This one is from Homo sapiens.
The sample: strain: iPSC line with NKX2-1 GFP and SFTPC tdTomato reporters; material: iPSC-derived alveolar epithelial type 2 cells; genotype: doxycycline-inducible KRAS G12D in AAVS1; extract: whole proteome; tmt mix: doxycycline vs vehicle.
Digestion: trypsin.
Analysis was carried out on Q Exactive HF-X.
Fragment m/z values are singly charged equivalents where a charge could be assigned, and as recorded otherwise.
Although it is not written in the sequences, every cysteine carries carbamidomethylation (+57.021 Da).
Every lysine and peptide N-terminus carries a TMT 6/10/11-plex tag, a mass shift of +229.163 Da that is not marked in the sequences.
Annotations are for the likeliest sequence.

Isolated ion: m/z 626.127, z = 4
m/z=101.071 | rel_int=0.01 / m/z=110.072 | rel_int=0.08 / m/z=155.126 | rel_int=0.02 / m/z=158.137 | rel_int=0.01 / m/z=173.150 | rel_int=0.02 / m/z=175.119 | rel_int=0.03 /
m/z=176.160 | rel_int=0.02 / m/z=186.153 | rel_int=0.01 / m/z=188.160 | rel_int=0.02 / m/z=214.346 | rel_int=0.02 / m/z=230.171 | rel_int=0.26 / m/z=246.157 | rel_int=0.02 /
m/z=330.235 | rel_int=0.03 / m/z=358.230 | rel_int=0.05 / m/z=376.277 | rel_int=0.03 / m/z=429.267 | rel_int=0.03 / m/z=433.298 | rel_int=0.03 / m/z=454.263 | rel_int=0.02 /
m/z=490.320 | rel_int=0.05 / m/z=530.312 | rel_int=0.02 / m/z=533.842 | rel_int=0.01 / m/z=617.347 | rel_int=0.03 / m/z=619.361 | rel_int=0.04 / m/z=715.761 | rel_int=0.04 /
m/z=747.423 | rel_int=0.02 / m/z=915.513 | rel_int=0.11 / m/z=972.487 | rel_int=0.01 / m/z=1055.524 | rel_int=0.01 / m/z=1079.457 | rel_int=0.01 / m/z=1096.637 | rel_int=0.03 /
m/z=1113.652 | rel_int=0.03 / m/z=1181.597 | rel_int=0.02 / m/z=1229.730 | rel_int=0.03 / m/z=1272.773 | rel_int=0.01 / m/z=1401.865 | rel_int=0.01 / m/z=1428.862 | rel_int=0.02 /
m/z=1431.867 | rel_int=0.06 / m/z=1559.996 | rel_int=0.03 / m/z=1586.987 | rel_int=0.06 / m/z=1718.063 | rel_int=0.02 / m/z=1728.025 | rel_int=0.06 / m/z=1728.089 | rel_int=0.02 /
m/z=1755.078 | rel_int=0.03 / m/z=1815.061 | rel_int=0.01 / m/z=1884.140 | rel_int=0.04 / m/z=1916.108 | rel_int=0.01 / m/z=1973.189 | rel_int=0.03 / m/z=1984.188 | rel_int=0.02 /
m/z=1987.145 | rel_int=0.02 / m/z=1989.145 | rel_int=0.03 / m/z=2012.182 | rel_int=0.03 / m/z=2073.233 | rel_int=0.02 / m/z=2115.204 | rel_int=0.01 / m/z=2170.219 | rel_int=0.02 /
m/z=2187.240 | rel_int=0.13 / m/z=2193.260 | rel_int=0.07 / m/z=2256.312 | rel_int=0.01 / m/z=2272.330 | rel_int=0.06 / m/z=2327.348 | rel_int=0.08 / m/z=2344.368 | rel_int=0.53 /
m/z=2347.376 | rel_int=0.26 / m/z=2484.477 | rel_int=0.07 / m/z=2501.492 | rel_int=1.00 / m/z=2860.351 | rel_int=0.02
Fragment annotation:
101.071	immonium Q
230.171	intact tag
330.235	a1
358.230	b1
376.277	y1
429.267	b2
433.298	y2
490.320	y3
530.312	b3
617.347	b4
619.361	y4
747.423	y5
915.513	y7
1229.730	b8
1272.773	y8
1586.987	b9
1755.078	b11
1984.188	a13
2012.182	b13
2073.233	y14
2501.492	p
ID: QATSPASKKPAQEGGK
Posterior probability: 99%
Matched intensity: 48% | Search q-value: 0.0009 | Source protein: Nucleolar transcription factor 1 (UBTF, P17480) | Measured neutral mass: 2500.479 Da | Residues whose order the peaks leave open: P5-K8, P10-A11